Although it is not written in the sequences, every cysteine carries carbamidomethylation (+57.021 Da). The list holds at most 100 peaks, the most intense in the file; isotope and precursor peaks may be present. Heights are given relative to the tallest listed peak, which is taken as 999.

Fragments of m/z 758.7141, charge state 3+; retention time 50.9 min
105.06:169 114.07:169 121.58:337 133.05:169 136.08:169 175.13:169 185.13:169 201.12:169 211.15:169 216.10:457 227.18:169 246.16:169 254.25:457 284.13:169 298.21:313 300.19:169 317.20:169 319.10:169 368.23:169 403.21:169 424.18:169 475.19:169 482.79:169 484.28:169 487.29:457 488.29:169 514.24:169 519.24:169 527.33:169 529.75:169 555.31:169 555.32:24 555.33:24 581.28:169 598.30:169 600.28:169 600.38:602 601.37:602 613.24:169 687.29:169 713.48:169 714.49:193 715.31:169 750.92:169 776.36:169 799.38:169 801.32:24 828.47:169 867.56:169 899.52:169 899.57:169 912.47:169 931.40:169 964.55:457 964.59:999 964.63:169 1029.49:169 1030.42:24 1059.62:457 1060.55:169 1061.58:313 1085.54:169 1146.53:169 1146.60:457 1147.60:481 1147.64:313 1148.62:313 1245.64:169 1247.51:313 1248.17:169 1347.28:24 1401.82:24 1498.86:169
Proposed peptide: SQLEASCPGVVSCADILAVAAR
Confidence: 99%
Next best: none close
Elemental formula: C94H160N28O33S2
Order not shown by the fragments: S1-Q2, L3-C7, P8-V10, S12-C13, A18-V19, A21-R22
Peak identities: 216.10 b2, 246.16 y2, 298.21 ILA internal, 317.20 y3, 319.10 ASC internal, 487.29 y5, 488.29 y5+i, 598.30 b6-H2O, 600.28 PGVVSC internal, 600.38 y6, 713.48 y7, 828.47 y8, 899.52 y9, 1029.49 b10, 1085.54 y21-NH3^2, 1146.60 y11, 1147.60 y11+i, 1148.62 y11+2i, 1245.64 y12, 1498.86 y15

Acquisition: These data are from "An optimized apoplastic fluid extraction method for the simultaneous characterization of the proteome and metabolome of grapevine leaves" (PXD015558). Derived from Vitis vinifera. Apoplastic fluid from vacuum-infiltrated leaves; proteins precipitated with ammonium acetate in methanol, separated by 1D gel into two fractions, in-gel trypsin digestion; nanoLC425 Eksigent coupled to a TripleTOF 6600, search against NCBI Vitis vinifera. Sample details: material: leaf apoplastic fluid; extract: apoplastic proteins, methanol/ammonium acetate precipitated, in-gel trypsin digest. The digestion used trypsin. Mass spectrometer: TripleTOF 6600.